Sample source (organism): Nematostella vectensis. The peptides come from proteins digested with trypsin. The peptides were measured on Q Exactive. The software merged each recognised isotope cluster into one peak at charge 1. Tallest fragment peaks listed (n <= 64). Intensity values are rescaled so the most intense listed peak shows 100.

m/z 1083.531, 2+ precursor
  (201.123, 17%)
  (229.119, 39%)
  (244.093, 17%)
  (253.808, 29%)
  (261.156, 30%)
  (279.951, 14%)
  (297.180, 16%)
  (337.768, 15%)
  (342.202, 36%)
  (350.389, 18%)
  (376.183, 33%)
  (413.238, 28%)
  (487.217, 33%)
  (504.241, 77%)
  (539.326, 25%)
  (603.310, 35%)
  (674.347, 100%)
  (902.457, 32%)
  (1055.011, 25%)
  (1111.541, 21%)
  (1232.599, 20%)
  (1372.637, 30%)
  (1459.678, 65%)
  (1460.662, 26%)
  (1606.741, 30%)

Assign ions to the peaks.
261.156	y(2) +NK
376.183	y(3) +D
504.241	y(4) +Q
603.310	y(5) +V
674.347	y(6) +A
902.457	y(8) +EV
1372.637	y(13)
1459.678	y(14) +S
1606.741	y(15) +F
229.119	b(2) +DL
342.202	b(3) +L
413.238	b(4) +A
487.217	y(4)-NH3
201.123	a(2)
244.093	internal QD

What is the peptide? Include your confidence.
- DLLAFFSNGGNQEVAVQDNK (99%)

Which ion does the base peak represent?
m/z 674.347 is y(6): the last 6 residues (AVQDNK), charge 1+.

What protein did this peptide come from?
cystathionine beta-synthase (NEMVEDRAFT_v1g165248, A7S1D2), residues 423 to 442.

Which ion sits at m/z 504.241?
Peak at m/z 504.241, assigned y(4): the last 4 residues (QDNK), charge 1+.